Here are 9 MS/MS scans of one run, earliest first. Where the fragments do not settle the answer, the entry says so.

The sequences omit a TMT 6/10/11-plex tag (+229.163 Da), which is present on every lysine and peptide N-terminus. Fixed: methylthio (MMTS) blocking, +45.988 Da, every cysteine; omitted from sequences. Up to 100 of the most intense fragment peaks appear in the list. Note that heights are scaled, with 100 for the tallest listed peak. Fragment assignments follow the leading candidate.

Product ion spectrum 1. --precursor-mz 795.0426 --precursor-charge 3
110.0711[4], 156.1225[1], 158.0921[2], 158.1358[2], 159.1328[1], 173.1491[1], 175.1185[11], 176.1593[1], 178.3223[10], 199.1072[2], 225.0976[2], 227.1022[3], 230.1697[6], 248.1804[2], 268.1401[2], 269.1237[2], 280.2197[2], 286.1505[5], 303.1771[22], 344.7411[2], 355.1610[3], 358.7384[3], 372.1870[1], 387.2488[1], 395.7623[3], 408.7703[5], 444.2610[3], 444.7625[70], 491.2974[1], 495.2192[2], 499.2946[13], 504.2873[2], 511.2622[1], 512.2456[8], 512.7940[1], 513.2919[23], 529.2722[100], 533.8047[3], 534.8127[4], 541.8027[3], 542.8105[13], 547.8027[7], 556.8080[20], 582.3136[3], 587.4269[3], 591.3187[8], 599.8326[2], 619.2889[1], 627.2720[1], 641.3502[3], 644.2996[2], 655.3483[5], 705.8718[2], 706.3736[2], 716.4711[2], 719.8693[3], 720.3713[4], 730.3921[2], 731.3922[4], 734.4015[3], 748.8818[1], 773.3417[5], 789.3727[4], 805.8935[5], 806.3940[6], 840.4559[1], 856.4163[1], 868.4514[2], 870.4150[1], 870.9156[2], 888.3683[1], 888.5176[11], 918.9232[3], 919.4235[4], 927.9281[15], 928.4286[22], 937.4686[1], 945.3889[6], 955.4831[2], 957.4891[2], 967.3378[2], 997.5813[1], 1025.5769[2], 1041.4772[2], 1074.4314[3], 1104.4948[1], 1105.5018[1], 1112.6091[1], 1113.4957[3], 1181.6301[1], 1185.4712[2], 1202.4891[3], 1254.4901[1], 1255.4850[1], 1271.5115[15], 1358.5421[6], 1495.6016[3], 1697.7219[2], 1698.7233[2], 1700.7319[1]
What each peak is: 175.1185 y1; 303.1771 y2; 529.2722 y4; 644.2996 y5; 773.3417 y6; 888.3683 y7; 945.3889 y8; 1074.4314 y9; 1202.4891 y10; 1271.5115 y11; 1358.5421 y12; 1495.6016 y13; 587.4269 b1; 716.4711 b2; 358.7384 b2 2+; 387.2488 b3 2+; 888.5176 b4; 444.7625 b4 2+; 1025.5769 b5; 513.2919 b5 2+; 1112.6091 b6; 556.8080 b6 2+; 1181.6301 b7; 591.3187 b7 2+; 655.3483 b8 2+; 719.8693 b9 2+; 805.8935 b11 2+; 870.4150 b12 2+; 927.9281 b13 2+; 158.0921 y1-NH3; 286.1505 y2-NH3; 511.2622 y4-H2O; 512.2456 y4-NH3; 627.2720 y5-NH3; 1185.4712 y10-NH3; 1254.4901 y11-NH3; 504.2873 b5-H2O 2+; 547.8027 b6-H2O 2+; 582.3136 b7-H2O 2+; 918.9232 b13-H2O 2+; 997.5813 a5; 789.3727 precursor-NH3 3+; 199.1072 int PE-CO; 225.0976 int HS; 227.1022 int PE; 355.1610 int PEQ; 110.0711 imm H; 230.1697 cleaved tag; 720.3713 b9 2+ isotope; 806.3940 b11 2+ isotope; 870.9156 b12 2+ isotope; 919.4235 b13-H2O 2+ isotope; 928.4286 b13 2+ isotope; 1255.4850 y11-NH3 isotope
Peptide: KEGDHSS[-18.0106]QEGDEDPEQR (very likely, 90%)
Modifications: dehydration on S7 | Molecular formula: C91[13C]8H153N27[15N]2O39

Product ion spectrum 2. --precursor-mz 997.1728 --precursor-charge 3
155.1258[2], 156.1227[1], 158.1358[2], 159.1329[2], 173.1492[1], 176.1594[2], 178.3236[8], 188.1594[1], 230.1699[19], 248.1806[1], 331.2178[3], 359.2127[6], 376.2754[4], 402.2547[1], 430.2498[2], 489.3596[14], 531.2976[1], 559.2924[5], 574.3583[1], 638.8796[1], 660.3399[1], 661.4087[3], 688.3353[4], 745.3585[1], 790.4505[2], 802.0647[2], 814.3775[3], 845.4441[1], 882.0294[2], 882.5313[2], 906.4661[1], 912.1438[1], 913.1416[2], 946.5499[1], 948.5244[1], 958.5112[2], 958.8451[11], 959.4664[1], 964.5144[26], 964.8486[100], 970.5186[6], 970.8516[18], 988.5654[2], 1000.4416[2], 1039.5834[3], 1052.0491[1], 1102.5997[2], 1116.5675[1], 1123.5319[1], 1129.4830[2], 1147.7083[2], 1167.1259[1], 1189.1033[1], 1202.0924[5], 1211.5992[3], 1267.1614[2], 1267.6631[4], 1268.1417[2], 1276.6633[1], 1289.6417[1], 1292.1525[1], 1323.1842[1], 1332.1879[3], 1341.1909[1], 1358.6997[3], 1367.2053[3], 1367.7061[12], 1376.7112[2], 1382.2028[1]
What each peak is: 376.2754 y1; 489.3596 y2; 661.4087 y4; 790.4505 y5; 1147.7083 y6; 574.3583 y6 2+; 638.8796 y7 2+; 882.0294 y9 2+; 946.5499 y10 2+; 1039.5834 y12 2+; 359.2127 b1; 430.2498 b2; 559.2924 b3; 688.3353 b4; 745.3585 b5; 1102.5997 y14-H3PO4 2+; 1167.1259 y15-H3PO4 2+; 1267.1614 y17-H3PO4 2+; 814.3775 b6-H3PO4; 1000.4416 b8-H3PO4; 1129.4830 b9-H3PO4; 1202.0924 b16-H3PO4 2+; 331.2178 a1; 402.2547 a2; 531.2976 a3; 660.3399 a4; 964.5144 precursor-H3PO4 3+; 230.1699 cleaved tag; 882.5313 y9 2+ isotope; 1267.6631 y17-H3PO4 2+ isotope
Peptide: EAEQ[+0.9840]GS[+79.9663]GEEKEEKEGDLK (very likely, 90%)
Modifications: deamidation on Q4 and phosphorylation on S6 | Molecular formula: C112[13C]16H210N25[15N]4O49P

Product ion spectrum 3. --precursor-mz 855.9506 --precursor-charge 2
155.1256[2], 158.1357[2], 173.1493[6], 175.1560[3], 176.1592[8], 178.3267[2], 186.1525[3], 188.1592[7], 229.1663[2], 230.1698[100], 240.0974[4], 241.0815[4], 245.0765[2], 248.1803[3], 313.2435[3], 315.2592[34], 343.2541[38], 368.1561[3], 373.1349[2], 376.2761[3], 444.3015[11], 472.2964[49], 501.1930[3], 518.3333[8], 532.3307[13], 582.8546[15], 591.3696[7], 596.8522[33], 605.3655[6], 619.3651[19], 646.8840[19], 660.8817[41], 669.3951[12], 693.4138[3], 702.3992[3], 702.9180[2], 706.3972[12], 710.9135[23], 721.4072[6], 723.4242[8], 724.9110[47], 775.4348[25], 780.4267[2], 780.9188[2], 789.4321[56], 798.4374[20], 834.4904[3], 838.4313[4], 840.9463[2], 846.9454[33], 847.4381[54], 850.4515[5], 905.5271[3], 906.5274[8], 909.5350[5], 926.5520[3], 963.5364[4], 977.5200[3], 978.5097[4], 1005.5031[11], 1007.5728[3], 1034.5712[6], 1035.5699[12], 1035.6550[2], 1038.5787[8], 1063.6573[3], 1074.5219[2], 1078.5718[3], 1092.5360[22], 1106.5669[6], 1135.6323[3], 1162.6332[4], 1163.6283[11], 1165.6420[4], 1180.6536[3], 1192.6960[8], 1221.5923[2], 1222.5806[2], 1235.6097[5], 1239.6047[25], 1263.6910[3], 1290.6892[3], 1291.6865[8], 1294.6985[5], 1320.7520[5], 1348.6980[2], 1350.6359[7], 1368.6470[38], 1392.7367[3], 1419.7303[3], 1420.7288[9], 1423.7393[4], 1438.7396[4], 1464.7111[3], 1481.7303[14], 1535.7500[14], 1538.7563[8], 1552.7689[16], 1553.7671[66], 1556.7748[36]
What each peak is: 1005.5031 y6; 1092.5360 y7; 1239.6047 y8; 1368.6470 y9; 343.2541 b1; 472.2964 b2; 619.3651 b3; 706.3972 b4; 1063.6573 b5; 532.3307 b5 2+; 1192.6960 b6; 596.8522 b6 2+; 1320.7520 b7; 660.8817 b7 2+; 724.9110 b8 2+; 789.4321 b9 2+; 245.0765 y2-H2O; 373.1349 y3-H2O; 501.1930 y4-H2O; 1074.5219 y7-H2O; 1221.5923 y8-H2O; 1222.5806 y8-NH3; 1350.6359 y9-H2O; 780.4267 b9-H2O 2+; 780.9188 b9-NH3 2+; 315.2592 a1; 444.3015 a2; 591.3696 a3; 1035.6550 a5; 846.9454 precursor-H2O 2+; 847.4381 precursor-NH3 2+; 702.3992 int SKEQ; 721.4072 int EFSK; 230.1698 cleaved tag
Peptide: IEFSKEQQED (near certain, 99%)
Modifications: only the fixed ones | Molecular formula: C69[13C]8H121N15[15N]2O26

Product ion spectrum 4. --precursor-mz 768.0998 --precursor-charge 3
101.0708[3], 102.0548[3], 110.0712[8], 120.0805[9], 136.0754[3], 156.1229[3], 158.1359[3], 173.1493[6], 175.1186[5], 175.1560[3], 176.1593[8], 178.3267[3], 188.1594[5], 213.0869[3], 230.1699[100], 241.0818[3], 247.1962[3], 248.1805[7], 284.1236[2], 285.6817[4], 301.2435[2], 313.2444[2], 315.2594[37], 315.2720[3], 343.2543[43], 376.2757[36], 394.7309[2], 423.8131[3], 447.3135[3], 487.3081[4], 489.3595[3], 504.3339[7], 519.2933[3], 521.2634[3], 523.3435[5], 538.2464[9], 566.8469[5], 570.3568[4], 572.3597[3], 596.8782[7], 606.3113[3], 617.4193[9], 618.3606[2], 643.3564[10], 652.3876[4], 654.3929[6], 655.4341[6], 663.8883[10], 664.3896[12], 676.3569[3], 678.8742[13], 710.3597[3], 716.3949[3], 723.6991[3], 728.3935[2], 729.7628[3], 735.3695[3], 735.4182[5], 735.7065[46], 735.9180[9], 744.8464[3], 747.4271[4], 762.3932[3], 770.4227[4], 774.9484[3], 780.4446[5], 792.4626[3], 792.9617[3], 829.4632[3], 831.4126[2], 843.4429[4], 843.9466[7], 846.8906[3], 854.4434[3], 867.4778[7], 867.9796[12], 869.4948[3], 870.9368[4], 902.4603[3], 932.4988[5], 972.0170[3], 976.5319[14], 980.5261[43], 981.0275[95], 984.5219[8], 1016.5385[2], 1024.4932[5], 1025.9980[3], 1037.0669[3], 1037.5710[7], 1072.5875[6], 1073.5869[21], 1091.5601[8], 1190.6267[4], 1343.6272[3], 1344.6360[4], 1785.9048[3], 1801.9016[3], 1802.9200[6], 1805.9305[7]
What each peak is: 376.2757 y1; 504.3339 y2; 617.4193 y3; 829.4632 y5; 976.5319 y6; 1091.5601 y7; 1190.6267 y8; 867.4778 y11 2+; 980.5261 y13 2+; 343.2543 b1; 663.8883 b8 2+; 843.4429 b11 2+; 487.3081 y2-NH3; 972.0170 y13-NH3 2+; 315.2594 a1; 284.1236 int PEG; 572.3597 int KVD; 770.4227 int PEGEK; 869.4948 int PEGEKV; 101.0708 imm Q; 102.0548 imm E; 120.0805 imm F; 230.1699 cleaved tag; 664.3896 b8 2+ isotope; 843.9466 b11 2+ isotope; 867.9796 y11 2+ isotope; 981.0275 y13 2+ isotope
Peptide: IPEGEKVDFD[-18.0106]DIQK (toss-up, 45%) / IPEGEKVDFDD[-18.0106]IQK (toss-up, 45%)
Same sequence; the site is what is uncertain.

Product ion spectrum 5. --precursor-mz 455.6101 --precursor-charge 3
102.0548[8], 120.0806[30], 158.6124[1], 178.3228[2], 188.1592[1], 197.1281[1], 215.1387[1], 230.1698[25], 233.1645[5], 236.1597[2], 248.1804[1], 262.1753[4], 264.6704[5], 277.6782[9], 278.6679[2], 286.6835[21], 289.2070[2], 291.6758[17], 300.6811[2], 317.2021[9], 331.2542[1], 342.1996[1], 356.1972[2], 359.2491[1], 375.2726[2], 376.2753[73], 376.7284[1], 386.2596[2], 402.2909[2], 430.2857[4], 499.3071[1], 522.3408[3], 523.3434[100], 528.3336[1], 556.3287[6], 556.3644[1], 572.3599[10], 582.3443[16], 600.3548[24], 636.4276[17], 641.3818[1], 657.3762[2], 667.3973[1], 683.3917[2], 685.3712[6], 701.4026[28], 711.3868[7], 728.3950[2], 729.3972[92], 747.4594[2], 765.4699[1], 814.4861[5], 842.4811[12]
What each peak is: 376.2753 y1; 523.3434 y2; 262.1753 y2 2+; 636.4276 y3; 765.4699 y4; 317.2021 b1; 430.2857 b2; 499.3071 b3; 600.3548 b4; 729.3972 b5; 842.4811 b6; 359.2491 y1-NH3; 747.4594 y4-H2O; 582.3443 b4-H2O; 711.3868 b5-H2O; 289.2070 a1; 402.2909 a2; 572.3599 a4; 701.4026 a5; 814.4861 a6; 102.0548 imm E; 120.0806 imm F; 230.1698 cleaved tag
Peptide: SLS[-18.0106]TELFK (toss-up, 40%) / SLS[-18.0106]TEIFK (toss-up, 40%) / SLST[-18.0106]ELFK (long shot, 10%)

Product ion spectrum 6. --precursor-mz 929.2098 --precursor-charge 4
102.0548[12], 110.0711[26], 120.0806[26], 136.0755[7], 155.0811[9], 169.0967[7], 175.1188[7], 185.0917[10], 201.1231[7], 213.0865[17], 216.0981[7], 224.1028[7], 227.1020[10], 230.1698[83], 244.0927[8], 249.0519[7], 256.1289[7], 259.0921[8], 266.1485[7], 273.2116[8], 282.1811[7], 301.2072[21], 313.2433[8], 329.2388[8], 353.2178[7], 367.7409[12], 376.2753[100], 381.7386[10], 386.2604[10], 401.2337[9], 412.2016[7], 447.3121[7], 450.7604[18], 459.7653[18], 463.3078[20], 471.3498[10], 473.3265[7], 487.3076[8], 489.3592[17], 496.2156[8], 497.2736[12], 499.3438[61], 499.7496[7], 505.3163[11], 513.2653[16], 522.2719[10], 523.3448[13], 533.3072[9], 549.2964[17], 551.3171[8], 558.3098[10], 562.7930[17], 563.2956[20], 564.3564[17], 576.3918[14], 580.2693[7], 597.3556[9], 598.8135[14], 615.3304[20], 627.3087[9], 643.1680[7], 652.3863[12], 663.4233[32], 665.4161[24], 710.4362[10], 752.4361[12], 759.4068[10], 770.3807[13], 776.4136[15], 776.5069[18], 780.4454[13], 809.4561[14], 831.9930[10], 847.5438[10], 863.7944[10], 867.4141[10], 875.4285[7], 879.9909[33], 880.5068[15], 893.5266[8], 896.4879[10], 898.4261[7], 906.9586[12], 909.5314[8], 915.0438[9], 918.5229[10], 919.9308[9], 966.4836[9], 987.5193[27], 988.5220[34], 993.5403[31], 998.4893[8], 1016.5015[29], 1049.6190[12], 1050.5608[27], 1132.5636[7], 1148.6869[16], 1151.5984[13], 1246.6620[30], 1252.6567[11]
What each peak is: 376.2753 y1; 463.3078 y2; 564.3564 y3; 752.4361 y5; 809.4561 y6; 896.4879 y7; 993.5403 y8; 497.2736 y8 2+; 1050.5608 y9; 1252.6567 y11; 329.2388 b1; 386.2604 b2; 499.3438 b3; 1246.6620 b10; 1016.5015 b8-H2O; 1049.6190 b9-H3PO4; 1148.6869 b10-H3PO4; 471.3498 a3; 256.1289 int TGP; 230.1698 cleaved tag
Peptide: VGLPS[+79.9663]PSSLVPGGSSQLSGN[+0.9840]GNSATTGPSGSTTSK as its M+1 isotope (likely, 65%) / VGLPS[+79.9663]PSSLVPGGSSQLSGNGN[+0.9840]SATTGPSGSTTSK as its M+1 isotope (long shot, 15%) / VGLPS[+79.9663]PSSLVPGGSSQLSGNGNSATTGPSGSTTSK as its M+2 isotope (long shot, 5%)
A deamidated peptide is hard to tell from a heavier isotope of the unmodified one.

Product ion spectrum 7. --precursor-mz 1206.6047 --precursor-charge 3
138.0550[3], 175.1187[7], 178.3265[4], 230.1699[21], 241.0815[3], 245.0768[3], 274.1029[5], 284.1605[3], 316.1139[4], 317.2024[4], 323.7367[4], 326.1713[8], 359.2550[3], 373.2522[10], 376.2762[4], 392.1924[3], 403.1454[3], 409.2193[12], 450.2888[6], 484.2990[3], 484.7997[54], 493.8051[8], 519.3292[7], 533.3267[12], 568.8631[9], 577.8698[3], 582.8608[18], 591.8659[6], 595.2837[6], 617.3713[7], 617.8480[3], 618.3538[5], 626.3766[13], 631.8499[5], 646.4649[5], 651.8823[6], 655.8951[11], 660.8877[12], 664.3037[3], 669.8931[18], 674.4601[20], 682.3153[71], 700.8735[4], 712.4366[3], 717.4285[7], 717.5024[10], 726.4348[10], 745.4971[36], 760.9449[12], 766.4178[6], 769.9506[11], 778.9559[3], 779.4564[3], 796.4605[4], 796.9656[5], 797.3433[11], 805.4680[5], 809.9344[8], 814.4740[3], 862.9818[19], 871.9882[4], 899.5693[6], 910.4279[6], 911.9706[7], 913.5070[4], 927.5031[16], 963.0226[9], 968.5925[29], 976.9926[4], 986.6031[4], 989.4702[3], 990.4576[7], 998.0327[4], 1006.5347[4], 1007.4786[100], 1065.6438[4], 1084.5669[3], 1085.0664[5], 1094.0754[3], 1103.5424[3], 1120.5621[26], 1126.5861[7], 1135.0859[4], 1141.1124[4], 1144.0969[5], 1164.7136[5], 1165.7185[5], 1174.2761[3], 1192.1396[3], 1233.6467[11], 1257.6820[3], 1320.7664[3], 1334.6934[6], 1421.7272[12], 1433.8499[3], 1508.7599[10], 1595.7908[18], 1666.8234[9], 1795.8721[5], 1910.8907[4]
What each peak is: 175.1187 y1; 409.2193 y3; 595.2837 y5; 682.3153 y6; 797.3433 y7; 910.4279 y8; 1007.4786 y9; 1120.5621 y10; 1233.6467 y11; 1334.6934 y12; 1421.7272 y13; 1508.7599 y14; 317.2024 b1; 674.4601 b2; 745.4971 b3; 373.2522 b3 2+; 899.5693 b5; 450.2888 b5 2+; 986.6031 b6; 493.8051 b6 2+; 591.8659 b8 2+; 778.9559 b12 2+; 814.4740 b13 2+; 871.9882 b14 2+; 392.1924 y3-NH3; 664.3037 y6-H2O; 989.4702 y9-H2O; 990.4576 y9-NH3; 1103.5424 y10-NH3; 968.5925 b6-H2O; 484.7997 b6-H2O 2+; 1065.6438 b7-H2O; 533.3267 b7-H2O 2+; 1164.7136 b8-H2O; 582.8608 b8-H2O 2+; 626.3766 b9-H2O 2+; 669.8931 b10-H2O 2+; 726.4348 b11-H2O 2+; 769.9506 b12-H2O 2+; 805.4680 b13-H2O 2+; 862.9818 b14-H2O 2+; 927.5031 b15-NH3 2+; 963.0226 b16-NH3 2+; 1595.7908 b28-H2O 2+; 646.4649 a2; 717.5024 a3; 274.1029 int SAD; 284.1605 int SPV; 326.1713 int PLN[+0.9840]; 230.1699 cleaved tag; 779.4564 b12 2+ isotope; 1165.7185 b8-H2O isotope
Peptide: SKAPGSPVSSLSADQAS[+79.9663]SSTLLPLN[+0.9840]SGEFSR as its M+1 isotope (very likely, 90%)
Modifications: phosphorylation on S17 and deamidation on N25 | Molecular formula: C146[13C]8H253N38[15N]2O57P

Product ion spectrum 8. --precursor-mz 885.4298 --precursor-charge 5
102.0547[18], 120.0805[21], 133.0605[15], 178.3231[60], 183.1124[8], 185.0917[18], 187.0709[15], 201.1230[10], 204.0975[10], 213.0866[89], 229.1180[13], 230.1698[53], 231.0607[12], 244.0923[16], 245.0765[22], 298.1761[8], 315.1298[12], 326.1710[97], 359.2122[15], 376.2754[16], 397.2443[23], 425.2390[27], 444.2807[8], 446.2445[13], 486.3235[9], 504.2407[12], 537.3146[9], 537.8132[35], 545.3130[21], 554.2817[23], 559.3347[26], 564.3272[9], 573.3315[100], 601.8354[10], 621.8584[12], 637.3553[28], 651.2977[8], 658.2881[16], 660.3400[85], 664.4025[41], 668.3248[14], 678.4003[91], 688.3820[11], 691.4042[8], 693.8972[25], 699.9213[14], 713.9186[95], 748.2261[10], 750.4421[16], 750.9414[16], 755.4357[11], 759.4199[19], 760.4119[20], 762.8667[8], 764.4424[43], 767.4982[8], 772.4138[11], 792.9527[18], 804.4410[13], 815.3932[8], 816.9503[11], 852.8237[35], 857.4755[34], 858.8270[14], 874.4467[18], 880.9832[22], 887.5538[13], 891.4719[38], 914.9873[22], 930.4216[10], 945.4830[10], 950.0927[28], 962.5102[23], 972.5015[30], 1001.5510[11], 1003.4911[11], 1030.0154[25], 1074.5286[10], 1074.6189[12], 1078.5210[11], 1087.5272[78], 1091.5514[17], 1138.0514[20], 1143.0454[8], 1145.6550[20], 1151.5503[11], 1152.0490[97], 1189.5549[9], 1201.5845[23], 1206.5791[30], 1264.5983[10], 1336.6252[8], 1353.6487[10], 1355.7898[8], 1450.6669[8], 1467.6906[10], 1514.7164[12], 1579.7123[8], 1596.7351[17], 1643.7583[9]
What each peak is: 133.0605 y1; 204.0975 y2; 804.4410 y5; 891.4719 y6; 962.5102 y7; 1091.5514 y8; 1206.5791 y9; 1353.6487 y10; 1467.6906 y11; 1596.7351 y12; 359.2122 b1; 446.2445 b2; 545.3130 b3; 660.3400 b4; 1074.6189 b6; 537.8132 b6 2+; 1145.6550 b7; 573.3315 b7 2+; 621.8584 b8 2+; 1355.7898 b9; 678.4003 b9 2+; 713.9186 b10 2+; 764.4424 b11 2+; 792.9527 b12 2+; 857.4755 b13 2+; 914.9873 b14 2+; 972.5015 b15 2+; 1030.0154 b16 2+; 1087.5272 b17 2+; 1152.0490 b18 2+; 1201.5845 b19 2+; 187.0709 y2-NH3; 315.1298 y3-H2O; 874.4467 y6-NH3; 945.4830 y7-NH3; 1074.5286 y8-NH3; 1189.5549 y9-NH3; 1336.6252 y10-NH3; 668.3248 y10-H2O 2+; 1450.6669 y11-NH3; 1579.7123 y12-NH3; 564.3272 b7-H2O 2+; 755.4357 b11-H2O 2+; 1078.5210 b17-H2O 2+; 1143.0454 b18-H2O 2+; 185.0917 int PD-CO; 201.1230 int EV-CO; 213.0866 int PD; 229.1180 int EV; 231.0607 int DD; 244.0923 int EN; 245.0765 int ED; 326.1710 int EVP; 425.2390 int VPDL; 486.3235 int GKA; 554.2817 int PDLVE; 688.3820 int SKNE; 102.0547 imm E; 120.0805 imm F; 230.1698 cleaved tag
Peptide: Q[+0.9840]SVDGKAPLATGEDDDDEVPDLVENFDEASKNEAN as its M+1 isotope (very likely, 90%)
Modifications: deamidation on Q1 | Molecular formula: C178[13C]12H296N43[15N]3O74

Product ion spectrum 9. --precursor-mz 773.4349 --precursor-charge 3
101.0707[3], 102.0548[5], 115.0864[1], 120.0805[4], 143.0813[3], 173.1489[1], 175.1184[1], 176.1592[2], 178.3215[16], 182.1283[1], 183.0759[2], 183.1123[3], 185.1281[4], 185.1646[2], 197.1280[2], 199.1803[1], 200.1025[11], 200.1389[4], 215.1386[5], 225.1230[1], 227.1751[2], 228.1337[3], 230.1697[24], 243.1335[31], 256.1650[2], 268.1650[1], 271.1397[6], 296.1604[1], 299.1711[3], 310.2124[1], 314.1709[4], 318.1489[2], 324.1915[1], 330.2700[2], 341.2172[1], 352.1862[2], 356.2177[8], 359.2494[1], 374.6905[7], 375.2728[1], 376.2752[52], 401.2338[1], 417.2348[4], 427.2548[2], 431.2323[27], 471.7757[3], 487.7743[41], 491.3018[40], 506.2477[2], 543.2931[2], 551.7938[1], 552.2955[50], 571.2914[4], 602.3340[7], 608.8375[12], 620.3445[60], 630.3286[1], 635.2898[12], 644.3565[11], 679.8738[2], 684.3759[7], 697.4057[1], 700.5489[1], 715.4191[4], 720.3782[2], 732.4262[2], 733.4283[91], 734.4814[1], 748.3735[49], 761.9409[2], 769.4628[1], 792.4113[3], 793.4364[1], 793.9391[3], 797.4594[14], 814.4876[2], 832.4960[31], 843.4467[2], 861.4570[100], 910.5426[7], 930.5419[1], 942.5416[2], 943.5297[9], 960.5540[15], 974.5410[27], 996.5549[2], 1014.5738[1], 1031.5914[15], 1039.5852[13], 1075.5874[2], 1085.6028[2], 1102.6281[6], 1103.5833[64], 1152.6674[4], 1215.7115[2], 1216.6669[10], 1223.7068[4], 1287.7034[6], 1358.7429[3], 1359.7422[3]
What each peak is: 376.2752 y1; 491.3018 y2; 620.3445 y3; 733.4283 y4; 832.4960 y5; 960.5540 y6; 1031.5914 y7; 1102.6281 y8; 1215.7115 y9; 506.2477 b2; 635.2898 b3; 748.3735 b4; 861.4570 b5; 974.5410 b6; 1103.5833 b7; 1216.6669 b8; 1287.7034 b9; 1358.7429 b10; 359.2494 y1-NH3; 602.3340 y3-H2O; 715.4191 y4-H2O; 814.4876 y5-H2O; 942.5416 y6-H2O; 943.5297 y6-NH3; 471.7757 y6-H2O 2+; 1014.5738 y7-NH3; 1085.6028 y8-NH3; 571.2914 b3-CH4SO; 684.3759 b4-CH4SO; 797.4594 b5-CH4SO; 843.4467 b5-H2O; 910.5426 b6-CH4SO; 1039.5852 b7-CH4SO; 1152.6674 b8-CH4SO; 1223.7068 b9-CH4SO; 720.3782 a4; 1075.5874 a7; 115.0864 int AA-CO; 143.0813 int AA; 185.1281 int LA; 199.1803 int LI-CO; 200.1025 int AQ; 200.1389 int QV-CO; 215.1386 int EL-CO; 225.1230 int EL-H2O; 227.1751 int LI; 228.1337 int QV; 243.1335 int EL; 256.1650 int LAA; 271.1397 int AAQ; 296.1604 int ELA-H2O; 299.1711 int AQV; 314.1709 int ELA; 341.2172 int QVL; 356.2177 int ELI; 427.2548 int LELA; 101.0707 imm Q; 102.0548 imm E; 230.1697 cleaved tag; 1359.7422 b10 isotope
Peptide: M[+15.9949]EELILELAAQVLEDK (near certain, 99%)
Modifications: oxidation on M1 | Molecular formula: C97[13C]8H178N20[15N]2O33S

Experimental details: The sample comes from Mus musculus. Proteins were proteolysed with trypsin. MS used: Orbitrap Fusion Lumos.